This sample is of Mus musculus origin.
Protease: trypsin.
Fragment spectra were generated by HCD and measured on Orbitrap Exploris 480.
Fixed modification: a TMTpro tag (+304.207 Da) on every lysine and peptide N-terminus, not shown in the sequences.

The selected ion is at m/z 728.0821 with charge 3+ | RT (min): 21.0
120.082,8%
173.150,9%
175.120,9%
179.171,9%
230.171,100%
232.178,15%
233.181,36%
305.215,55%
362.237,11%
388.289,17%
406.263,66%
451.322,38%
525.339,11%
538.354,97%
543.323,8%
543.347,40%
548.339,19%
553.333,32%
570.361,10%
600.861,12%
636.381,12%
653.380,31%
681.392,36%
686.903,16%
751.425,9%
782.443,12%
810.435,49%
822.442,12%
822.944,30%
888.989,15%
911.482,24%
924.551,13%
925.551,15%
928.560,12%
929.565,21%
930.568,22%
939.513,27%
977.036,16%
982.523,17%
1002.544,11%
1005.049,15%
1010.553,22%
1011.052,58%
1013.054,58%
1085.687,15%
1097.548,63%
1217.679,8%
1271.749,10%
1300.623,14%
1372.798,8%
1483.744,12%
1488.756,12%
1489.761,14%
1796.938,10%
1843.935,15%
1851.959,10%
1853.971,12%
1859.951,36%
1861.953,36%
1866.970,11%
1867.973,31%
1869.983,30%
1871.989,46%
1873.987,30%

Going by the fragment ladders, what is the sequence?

The neutral mass calculated from the precursor m/z 728.0821 and charge 3+ is 2181.224 Da.

The y ions, taken from the C-terminus, build up from water plus a proton (19.018):
y1 451.322: +432.304 = K(+304.21)
y2 538.354: +87.032 = S
y3 653.380: +115.026 = D
y4 1085.687: +432.307 = K(+304.21)
y? 1271.749: +186.062 = a gap that could be W, or A + D, or E + G
y? 1372.798: +101.049 = T
Taking the last y ion from MH+ leaves 809.43 = an unassigned stretch

Here is the b series, read from the N-terminus and starting from a proton (1.007):
b1 406.263: +405.256 = T with the terminal +304.21
b2 553.333: +147.070 = F
b3 681.392: +128.059 = Q
b4 810.435: +129.043 = E
b5 911.482: +101.047 = T
b6 982.523: +71.041 = A
b7 1097.548: +115.025 = D

This spectrum was matched to TFQETADKDSK, which has a computed mass of 2181.210 Da.

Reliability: firm, 99%
Matched peaks:
imm. F	120.082
whole tag	305.215
b1	406.263
y1	451.322
a2	525.339
y2	538.354
y4^2	543.347
internal DK	548.339
b2	553.333
y5^2	600.861
y6^2	636.381
y3	653.380
b3	681.392
y7^2	686.903
y8^2	751.425
a4	782.443
b4	810.435
b9^2	822.944
y10^2	888.989
b5	911.482
b6	982.523
y4	1085.687
b7	1097.548
y6	1271.749
y7	1372.798